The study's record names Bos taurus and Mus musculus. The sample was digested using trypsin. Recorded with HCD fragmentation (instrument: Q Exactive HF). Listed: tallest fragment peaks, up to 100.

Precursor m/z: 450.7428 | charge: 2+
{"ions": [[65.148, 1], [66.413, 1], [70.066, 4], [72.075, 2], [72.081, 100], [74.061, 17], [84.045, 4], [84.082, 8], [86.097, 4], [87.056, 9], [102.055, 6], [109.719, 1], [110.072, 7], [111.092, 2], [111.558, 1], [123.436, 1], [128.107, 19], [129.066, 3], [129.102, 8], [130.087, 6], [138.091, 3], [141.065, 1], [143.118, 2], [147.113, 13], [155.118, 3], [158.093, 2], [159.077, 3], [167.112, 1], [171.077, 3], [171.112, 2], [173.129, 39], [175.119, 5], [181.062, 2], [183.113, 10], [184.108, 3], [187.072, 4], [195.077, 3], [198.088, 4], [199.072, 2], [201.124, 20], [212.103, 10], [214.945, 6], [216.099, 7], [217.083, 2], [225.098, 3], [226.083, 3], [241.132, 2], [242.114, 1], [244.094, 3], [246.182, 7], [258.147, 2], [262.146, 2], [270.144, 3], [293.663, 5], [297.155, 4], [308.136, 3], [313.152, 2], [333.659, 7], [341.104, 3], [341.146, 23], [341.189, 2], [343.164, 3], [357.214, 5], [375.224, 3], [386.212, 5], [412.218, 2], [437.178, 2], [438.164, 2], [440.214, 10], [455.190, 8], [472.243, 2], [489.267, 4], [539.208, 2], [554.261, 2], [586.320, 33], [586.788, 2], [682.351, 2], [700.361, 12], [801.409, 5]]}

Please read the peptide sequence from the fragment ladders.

With m/z 450.7428 and charge 2+, the precursor has a neutral mass of 899.471 Da.

y series | from C-terminus | start H2O + H+ (19.018):
y1 147.113: +128.095 = K
y2 246.182: +99.069 = V
y3 375.224: +129.042 = E
y4 489.267: +114.043 = N
y5 586.320: +97.053 = P
y6 700.361: +114.041 = N
y7 801.409: +101.048 = T
The gap from the last y ion to the whole peptide (MH+) is 99.07, which corresponds to V

Stepping through the b ions from the N-terminus, beginning from a proton (1.007):
b2 201.124: +200.117 = maybe L/I + S, or T + V; order not shown
b4 412.218: +211.094 = maybe N + P; order not shown

The assignment is VTNPNEVK, and calculation gives its mass as 899.471 Da.

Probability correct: 99%
Labelled peaks:
y1: 147.113
y2: 246.182
y3: 375.224
y4: 489.267
y5: 586.320
y5(2+): 293.663
y6: 700.361
y7: 801.409
b2: 201.124
b4: 412.218
y1-H2O: 129.102
y1-NH3: 130.087
y3-H2O: 357.214
y4-NH3: 472.243
y6-H2O: 682.351
b2-H2O: 183.113
b3-H2O: 297.155
a2: 173.129
internal-NP-CO: 184.108
internal-TN-H2O: 198.088
internal-NP: 212.103
internal-TN: 216.099
internal-NE-H2O: 226.083
internal-NE: 244.094
internal-TNP: 313.152
internal-PNE: 341.146
internal-PNEV: 440.214
internal-NPNE: 455.190
imm. P: 70.066
imm. V: 72.081
imm. T: 74.061
imm. E-H2O: 84.045
imm. K-NH3: 84.082
imm. N: 87.056
imm. E: 102.055